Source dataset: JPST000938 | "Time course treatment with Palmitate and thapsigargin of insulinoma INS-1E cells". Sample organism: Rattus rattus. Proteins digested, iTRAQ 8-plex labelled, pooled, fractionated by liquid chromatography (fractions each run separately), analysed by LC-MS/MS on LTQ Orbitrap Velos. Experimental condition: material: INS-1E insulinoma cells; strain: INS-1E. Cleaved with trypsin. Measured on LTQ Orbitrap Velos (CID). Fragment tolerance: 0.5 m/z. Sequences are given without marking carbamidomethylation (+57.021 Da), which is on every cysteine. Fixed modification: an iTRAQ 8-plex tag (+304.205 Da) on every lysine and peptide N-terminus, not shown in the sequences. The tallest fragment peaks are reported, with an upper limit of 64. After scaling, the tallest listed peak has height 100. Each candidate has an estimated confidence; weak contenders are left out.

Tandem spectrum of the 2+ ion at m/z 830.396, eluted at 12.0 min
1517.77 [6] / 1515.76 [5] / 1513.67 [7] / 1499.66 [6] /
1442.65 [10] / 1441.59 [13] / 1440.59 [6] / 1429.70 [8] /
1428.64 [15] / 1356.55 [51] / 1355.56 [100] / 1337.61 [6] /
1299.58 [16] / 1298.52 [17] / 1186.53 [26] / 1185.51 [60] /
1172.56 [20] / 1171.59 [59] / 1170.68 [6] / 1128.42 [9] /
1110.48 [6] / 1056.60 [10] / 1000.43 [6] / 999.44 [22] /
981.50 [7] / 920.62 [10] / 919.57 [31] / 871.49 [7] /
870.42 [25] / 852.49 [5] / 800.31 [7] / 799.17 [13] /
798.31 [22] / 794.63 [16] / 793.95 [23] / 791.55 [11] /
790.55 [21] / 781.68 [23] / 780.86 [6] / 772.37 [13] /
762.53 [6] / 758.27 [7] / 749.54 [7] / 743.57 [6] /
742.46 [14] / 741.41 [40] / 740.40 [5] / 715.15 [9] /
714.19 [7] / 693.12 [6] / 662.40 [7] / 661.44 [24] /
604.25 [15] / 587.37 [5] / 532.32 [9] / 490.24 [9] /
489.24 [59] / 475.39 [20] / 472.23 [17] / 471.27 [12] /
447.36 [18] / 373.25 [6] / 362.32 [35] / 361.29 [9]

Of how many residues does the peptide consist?
12 residues long.

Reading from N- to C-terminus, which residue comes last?
Arginine (R).

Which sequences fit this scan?
GIGEEEHDQEGR, confident

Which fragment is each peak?
361.29 is y3; 362.32 is b1; 447.36 is a2; 471.27 is y4-H2O; 472.23 is y4-NH3; 475.39 is b2; 489.24 is y4; 490.24 is y4 13C; 532.32 is b3; 587.37 is y5-NH3; 604.25 is y5; 661.44 is b4; 662.40 is b4 13C; 715.15 is b10++; 741.41 is y6; 742.46 is y6 13C; 762.53 is a5; 772.37 is b5-H2O; 790.55 is b5; 791.55 is b5 13C; 852.49 is y7-H2O; 870.42 is y7; 871.49 is y7 13C; 919.57 is b6; 920.62 is b6 13C; 981.50 is y8-H2O; 999.44 is y8; 1000.43 is y8 13C; 1056.60 is b7; 1110.48 is y9-H2O; 1128.42 is y9; 1171.59 is b8; 1172.56 is b8 13C; 1185.51 is y10; 1186.53 is y10 13C; 1298.52 is y11; 1428.64 is b10; 1429.70 is b10 13C

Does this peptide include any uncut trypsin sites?
Missed sites: 0.